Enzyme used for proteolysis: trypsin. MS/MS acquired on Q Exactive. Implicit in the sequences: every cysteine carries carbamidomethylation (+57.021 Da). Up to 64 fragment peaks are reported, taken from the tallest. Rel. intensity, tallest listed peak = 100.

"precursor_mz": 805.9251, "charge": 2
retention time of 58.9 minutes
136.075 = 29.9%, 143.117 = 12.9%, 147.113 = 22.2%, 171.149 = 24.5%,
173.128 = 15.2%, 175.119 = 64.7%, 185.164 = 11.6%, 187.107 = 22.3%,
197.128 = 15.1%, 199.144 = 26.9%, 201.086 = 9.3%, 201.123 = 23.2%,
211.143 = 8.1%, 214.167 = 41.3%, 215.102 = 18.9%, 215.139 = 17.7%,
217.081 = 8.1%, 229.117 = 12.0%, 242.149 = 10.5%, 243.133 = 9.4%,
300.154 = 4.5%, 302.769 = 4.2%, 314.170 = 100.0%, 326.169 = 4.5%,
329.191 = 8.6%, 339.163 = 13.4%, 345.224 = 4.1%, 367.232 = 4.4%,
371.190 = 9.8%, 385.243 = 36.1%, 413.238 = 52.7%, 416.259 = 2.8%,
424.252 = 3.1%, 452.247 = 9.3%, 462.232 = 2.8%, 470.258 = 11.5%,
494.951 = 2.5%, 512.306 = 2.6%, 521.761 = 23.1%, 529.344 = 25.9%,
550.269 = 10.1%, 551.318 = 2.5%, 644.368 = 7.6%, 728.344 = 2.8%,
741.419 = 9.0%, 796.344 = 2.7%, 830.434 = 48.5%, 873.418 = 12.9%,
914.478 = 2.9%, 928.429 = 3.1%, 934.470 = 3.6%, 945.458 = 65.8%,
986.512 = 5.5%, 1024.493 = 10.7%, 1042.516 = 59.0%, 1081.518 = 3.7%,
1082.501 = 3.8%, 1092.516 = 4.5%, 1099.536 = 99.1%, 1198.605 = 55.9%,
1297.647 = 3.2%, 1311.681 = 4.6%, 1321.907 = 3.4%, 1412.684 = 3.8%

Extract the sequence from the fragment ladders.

Precursor neutral mass is 1609.836 Da (m/z 805.9251, charge state 2+).

y ladder from the C-terminus, baseline water + proton = 19.018:
y1 175.119: +156.101 = R
y3 345.224: +170.105 = a gap consistent with A + V, or G + L/I
y4 416.259: +71.035 = A
y5 529.344: +113.085 = L/I
y6 644.368: +115.024 = D
y? 830.434: +186.066 = a gap consistent with W, or A + D, or E + G
y? 945.458: +115.024 = D
y? 1042.516: +97.058 = P
y? 1099.536: +57.020 = G
y? 1198.605: +99.069 = V
Whole peptide (MH+) minus the last y ion: 412.24 = an unresolved gap

Starting from a proton (1.007), the b series reads from the N-terminus:
b2 199.144: +198.137 = perhaps V + V
b3 314.170: +115.026 = D
b4 413.238: +99.068 = V
b5 512.306: +99.068 = V
b? 1082.501: +570.195 = an unresolved gap

These singly charged ions give only part of the sequence: <198.137>DVVGPD<186.066>DLA<170.105>R. L = Leu or Ile.

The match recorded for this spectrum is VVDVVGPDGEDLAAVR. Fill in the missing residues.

198.137 Da is VV, whose residues add up to 198.137.
186.066 Da is GE, whose residues add up to 186.064.
170.105 Da is AV, whose residues add up to 170.106.
Total: 1609.831 Da calculated, 1609.836 Da from the precursor.

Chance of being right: 0.99
Identified fragments:
* 171.149 = a2
* 175.119 = y1
* 187.107 = internal-VD-CO
* 199.144 = b2
* 201.123 = internal-DL-CO
* 215.102 = internal-VD
* 229.117 = internal-DL
* 242.149 = internal-AAV
* 300.154 = internal-DLA
* 314.170 = b3
* 345.224 = y3
* 371.190 = internal-DVVG
* 385.243 = a4
* 413.238 = b4
* 416.259 = y4
* 512.306 = b5
* 521.761 = y10++
* 529.344 = y5
* 550.269 = y11++
* 551.318 = b6-H2O
* 644.368 = y6
* 830.434 = y8
* 928.429 = y9-NH3
* 945.458 = y9
* 1042.516 = y10
* 1081.518 = y11-H2O
* 1082.501 = b11
* 1099.536 = y11
* 1198.605 = y12